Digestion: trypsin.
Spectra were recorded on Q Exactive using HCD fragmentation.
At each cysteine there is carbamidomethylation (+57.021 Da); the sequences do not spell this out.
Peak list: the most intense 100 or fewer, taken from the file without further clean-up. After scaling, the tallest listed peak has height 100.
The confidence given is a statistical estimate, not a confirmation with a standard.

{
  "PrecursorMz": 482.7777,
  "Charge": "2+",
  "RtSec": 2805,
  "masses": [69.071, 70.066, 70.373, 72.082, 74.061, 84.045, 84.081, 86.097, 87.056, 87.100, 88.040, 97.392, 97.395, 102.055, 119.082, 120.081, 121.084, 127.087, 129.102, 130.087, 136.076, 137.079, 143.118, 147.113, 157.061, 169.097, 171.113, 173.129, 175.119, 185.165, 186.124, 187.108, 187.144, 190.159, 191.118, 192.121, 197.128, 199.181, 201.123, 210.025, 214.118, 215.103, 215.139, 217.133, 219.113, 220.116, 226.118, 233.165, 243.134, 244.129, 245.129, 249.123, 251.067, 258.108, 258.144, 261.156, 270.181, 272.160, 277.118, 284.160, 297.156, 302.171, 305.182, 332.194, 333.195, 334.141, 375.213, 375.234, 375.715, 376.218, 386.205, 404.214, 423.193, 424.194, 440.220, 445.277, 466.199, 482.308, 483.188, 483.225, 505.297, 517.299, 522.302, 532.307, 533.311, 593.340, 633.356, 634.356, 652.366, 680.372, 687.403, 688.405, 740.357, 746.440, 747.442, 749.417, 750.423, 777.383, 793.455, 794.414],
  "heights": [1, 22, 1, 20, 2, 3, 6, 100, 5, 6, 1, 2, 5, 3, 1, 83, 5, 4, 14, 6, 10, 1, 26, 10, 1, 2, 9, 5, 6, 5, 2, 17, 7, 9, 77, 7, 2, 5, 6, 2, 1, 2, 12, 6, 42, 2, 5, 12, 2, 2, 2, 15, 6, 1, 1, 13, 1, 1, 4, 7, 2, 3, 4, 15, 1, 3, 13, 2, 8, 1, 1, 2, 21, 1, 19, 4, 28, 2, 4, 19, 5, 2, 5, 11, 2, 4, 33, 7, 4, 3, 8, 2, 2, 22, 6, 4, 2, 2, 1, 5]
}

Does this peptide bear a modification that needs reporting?
The answer is no.

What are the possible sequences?
AFITSIANK
Confidence in the match: high

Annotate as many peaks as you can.
74.061 imm(T), 84.081 imm(K-17), 86.097 imm(L/I), 87.056 imm(N), 87.100 imm(L/I)+i, 120.081 imm(F), 121.084 imm(F)+i, 129.102 y1-18, 130.087 y1-17, 147.113 y1, 173.129 SI-28 internal, 187.144 IT-28 internal, 191.118 a2, 192.121 a2+i, 197.128 IT-18 internal, 201.123 SI internal, 215.139 IT internal, 219.113 b2, 220.116 b2+i, 244.129 y2-17, 258.144 y5-17^2, 261.156 y2, 272.160 SIA internal, 284.160 ITS-18 internal, 302.171 ITS internal, 332.194 b3, 333.195 b3+i, 386.205 SIAN internal, 445.277 y4, 532.307 y5, 533.311 y5+i, 633.356 b6, 634.356 b6+i, 746.440 y7, 747.442 y7+i

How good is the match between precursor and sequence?
The computed m/z is 482.7767; the error is therefore +2.0 ppm.

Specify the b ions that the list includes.
b2, b3 and b6.

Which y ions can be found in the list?
y1, y2, y4, y5 and y7.

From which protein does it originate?
Dihydropyrimidine dehydrogenase [NADP(+)] (PLOB_00007355, A0ABN8QN57), residues 97 to 105.